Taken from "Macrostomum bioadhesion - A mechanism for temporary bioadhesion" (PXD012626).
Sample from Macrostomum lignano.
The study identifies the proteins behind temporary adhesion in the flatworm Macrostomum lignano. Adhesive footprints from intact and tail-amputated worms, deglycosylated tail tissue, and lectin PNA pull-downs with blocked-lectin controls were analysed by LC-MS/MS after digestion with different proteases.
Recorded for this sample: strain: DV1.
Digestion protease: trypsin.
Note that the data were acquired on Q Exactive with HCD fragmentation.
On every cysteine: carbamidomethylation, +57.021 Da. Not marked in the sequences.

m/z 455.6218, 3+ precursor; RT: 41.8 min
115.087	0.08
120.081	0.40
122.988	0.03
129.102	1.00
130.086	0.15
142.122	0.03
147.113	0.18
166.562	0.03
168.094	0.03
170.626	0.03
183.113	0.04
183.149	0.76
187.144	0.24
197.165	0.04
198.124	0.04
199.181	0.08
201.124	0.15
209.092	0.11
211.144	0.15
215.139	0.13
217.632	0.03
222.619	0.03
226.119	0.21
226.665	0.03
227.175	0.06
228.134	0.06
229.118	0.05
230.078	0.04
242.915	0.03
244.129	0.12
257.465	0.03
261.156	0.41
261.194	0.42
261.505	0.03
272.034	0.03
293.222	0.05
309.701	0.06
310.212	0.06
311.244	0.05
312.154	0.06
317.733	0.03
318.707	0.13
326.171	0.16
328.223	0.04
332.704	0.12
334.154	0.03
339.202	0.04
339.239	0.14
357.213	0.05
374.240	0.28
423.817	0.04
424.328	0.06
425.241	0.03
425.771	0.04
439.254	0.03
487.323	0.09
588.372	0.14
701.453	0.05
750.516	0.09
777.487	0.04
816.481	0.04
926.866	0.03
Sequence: PIKPIDLTLLNK 99%
Matched intensity: 56%
Bonds covered: 9 of 11
Measured neutral mass: 1363.844 Da
Labelled peaks: {"y1-18": 129.102, "y1-17": 130.086, "y1": 147.113, "a2": 183.149, "b2": 211.144, "y2-17": 244.129, "y2": 261.156, "int LTL-18": 310.212, "a3": 311.244, "int PID": 326.171, "int LTL": 328.223, "b6^2+": 332.704, "b3": 339.239, "y3-17": 357.213, "y3": 374.240, "int PIDL": 439.254, "y4": 487.323, "y5": 588.372, "y6": 701.453, "b7": 777.487, "y7": 816.481}